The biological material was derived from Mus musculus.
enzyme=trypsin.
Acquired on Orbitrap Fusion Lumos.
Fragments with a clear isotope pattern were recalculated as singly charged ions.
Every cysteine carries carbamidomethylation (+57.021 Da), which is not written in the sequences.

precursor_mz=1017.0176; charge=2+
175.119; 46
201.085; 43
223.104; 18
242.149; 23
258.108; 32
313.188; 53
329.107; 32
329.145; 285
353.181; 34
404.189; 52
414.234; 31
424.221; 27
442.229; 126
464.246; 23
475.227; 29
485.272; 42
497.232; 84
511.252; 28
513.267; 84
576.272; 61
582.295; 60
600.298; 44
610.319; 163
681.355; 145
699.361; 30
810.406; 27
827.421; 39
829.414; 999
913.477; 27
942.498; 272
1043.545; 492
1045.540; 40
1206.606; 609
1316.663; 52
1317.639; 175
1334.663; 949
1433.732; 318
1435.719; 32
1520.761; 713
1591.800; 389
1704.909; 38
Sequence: AEQLASVQYTLPK(+27.99)TAGGDR
Reliability: fairly confident
Next best: n/a
PTMs: formylation on K13 | Molecular formula: C87H141N25O31 | Monoisotopic mass: 2032.0225 Da | Bond coverage: 14 of 18 | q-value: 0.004 | Source protein: Tight junction protein 1 (Tjp1, P39447) | Position in protein: 580-598 | Taxon: Mus musculus | Measured neutral mass: 2032.021 Da
Ions assigned: 829.414 -> y8, 1334.663 -> y12, 1520.761 -> y14, 1206.606 -> y11, 1043.545 -> y10, 1591.800 -> y15, 1433.732 -> y13, 329.145 -> b3, 942.498 -> y9, 1317.639 -> y12-NH3, 681.355 -> b7-H2O, 442.229 -> b4, 513.267 -> b5, 576.272 -> y6, 582.295 -> b6-H2O, 313.188 -> QLA internal, 1316.663 -> y12-H2O, 404.189 -> y4, 175.119 -> y1, 600.298 -> b6, 201.085 -> b2, 485.272 -> a5, 827.421 -> b8, 1704.909 -> y16, 258.108 -> EQ internal, 414.234 -> a4, 699.361 -> b7, 475.227 -> y5, 424.221 -> b4-H2O, 810.406 -> b8-NH3, 242.149 -> QL internal